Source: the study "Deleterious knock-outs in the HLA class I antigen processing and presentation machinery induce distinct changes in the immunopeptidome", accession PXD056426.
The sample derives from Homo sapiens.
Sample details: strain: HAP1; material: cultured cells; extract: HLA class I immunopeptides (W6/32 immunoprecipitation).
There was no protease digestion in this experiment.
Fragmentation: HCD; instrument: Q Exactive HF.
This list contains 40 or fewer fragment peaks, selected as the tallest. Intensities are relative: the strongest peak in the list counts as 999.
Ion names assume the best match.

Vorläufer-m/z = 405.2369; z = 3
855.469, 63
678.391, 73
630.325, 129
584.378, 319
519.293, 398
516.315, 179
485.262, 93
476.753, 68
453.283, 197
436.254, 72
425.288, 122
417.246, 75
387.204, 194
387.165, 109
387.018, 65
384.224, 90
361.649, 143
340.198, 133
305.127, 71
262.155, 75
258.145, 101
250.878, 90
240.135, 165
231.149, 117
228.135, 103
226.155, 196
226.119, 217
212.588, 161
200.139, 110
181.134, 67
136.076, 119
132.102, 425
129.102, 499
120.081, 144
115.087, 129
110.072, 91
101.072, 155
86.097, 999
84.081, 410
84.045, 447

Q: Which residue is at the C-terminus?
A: L/I (leucine or isoleucine).

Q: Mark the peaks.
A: 132.102 -> y1 +L, 584.378 -> y5, 258.145 -> b2 +KE, 630.325 -> b5 +FPQ, 855.469 -> b7 +PK, 485.262 -> b8(2+) +N, 240.135 -> b2-H2O, 387.204 -> b3-H2O, 476.753 -> b8-NH3(2+), 340.198 -> internal PKN, 453.283 -> internal PKNL, 678.391 -> internal PQPKNL, 84.045 -> E-H2O immonium, 84.081 -> K-NH3 immonium, 86.097 -> L/I immonium, 101.072 -> Q immonium, 120.081 -> F immonium

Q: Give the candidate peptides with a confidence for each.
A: KEFPQPKNLL (very high, 99%)

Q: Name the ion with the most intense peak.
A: At m/z 86.097 the ion is L/I immonium, which denotes the immonium ion of leucine or isoleucine.